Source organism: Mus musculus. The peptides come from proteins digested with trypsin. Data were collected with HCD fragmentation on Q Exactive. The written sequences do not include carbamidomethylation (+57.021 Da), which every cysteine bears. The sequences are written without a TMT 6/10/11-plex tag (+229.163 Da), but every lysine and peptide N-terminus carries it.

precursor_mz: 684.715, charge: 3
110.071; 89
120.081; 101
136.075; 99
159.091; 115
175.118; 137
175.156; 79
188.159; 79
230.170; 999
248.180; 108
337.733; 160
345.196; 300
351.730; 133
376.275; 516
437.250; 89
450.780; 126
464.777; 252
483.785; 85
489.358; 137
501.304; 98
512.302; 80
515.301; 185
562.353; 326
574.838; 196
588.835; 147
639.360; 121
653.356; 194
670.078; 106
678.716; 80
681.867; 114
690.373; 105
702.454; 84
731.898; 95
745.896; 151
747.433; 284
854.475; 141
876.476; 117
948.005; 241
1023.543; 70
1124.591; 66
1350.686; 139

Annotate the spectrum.
y1+ +K: 376.275
y2+ +W: 562.353
y4+ +GQ: 747.433
y5+ +E: 876.476
y6+ +F: 1023.543
y7+ +T: 1124.591
y9+ +PE: 1350.686
y10++ +K: 854.475
b1+ +D: 345.196
b2+ +K: 702.454
b2++: 351.730
b4++ +PE: 464.777
b5++ +T: 515.301
b6++ +F: 588.835
b7++ +E: 653.356
b8++ +G: 681.867
b9++ +Q: 745.896
precursor-H2O+++: 678.716
imm. F: 120.081
imm. W: 159.091
whole tag: 230.170

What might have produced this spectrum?
DKPETFEGQWK (0.99)

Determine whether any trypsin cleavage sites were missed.
No.

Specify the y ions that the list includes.
y1, y2, y4, y5, y6, y7, y9 and y10.

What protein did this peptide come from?
Methylsterol monooxygenase 1 (Msmo1, Q9CRA4), residues 86 to 96.

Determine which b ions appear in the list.
b1, b2, b4, b5, b6, b7, b8 and b9.